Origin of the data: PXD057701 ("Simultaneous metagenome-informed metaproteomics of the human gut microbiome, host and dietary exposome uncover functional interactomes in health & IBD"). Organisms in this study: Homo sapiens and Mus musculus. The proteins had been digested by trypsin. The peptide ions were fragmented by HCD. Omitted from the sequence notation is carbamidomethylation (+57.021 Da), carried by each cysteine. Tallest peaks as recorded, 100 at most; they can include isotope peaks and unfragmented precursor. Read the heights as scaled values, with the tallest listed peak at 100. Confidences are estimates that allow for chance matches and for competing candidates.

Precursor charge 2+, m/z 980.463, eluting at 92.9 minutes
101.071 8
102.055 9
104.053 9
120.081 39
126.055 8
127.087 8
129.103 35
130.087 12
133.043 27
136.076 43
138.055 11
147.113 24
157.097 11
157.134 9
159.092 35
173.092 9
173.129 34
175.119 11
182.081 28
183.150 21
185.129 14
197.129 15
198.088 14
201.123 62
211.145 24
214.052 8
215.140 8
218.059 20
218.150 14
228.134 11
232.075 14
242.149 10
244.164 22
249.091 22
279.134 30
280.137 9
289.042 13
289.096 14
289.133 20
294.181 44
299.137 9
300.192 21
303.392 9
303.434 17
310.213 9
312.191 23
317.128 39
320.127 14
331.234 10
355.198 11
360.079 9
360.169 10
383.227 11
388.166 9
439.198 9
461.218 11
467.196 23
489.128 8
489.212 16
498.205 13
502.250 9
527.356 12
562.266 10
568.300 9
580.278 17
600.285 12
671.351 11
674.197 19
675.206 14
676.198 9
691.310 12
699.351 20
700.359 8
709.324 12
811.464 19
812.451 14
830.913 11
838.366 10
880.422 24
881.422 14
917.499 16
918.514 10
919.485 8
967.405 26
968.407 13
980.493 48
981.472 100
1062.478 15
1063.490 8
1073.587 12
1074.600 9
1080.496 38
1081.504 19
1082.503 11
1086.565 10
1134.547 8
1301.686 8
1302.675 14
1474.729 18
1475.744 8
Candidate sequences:
#1 TM[Oxidation]AFLEEELPITACGVY (0.99)
Molecular formula: C87H134N18O29S2
Calculated mass: 1958.9006 Da
Bonds covered: 10 of 16
Residues whose order the peaks leave open: T1-M2, P10-A13, C14-V16
Assignments:
182.081,y1
498.205,y4
880.422,y8
249.091,b2
320.127,b3
467.196,b4
580.278,b5
709.324,b6
838.366,b7
967.405,b8
1080.496,b9
562.266,b5-H2O
691.310,b6-H2O
1062.478,b9-H2O
439.198,a4
289.096,internal-ACG
294.181,internal-PIT-H2O
312.191,internal-PIT
317.128,internal-CGV
383.227,internal-PITA
388.166,internal-ACGV
600.285,internal-PITACG
102.055,Imm-E
104.053,Imm-M
120.081,Imm-F
133.043,Imm-C(cam)
136.076,Imm-Y
881.422,y8 isotope
968.407,b8 isotope
1063.490,b9-H2O isotope
1081.504,b9 isotope
1082.503,b9 2nd isotope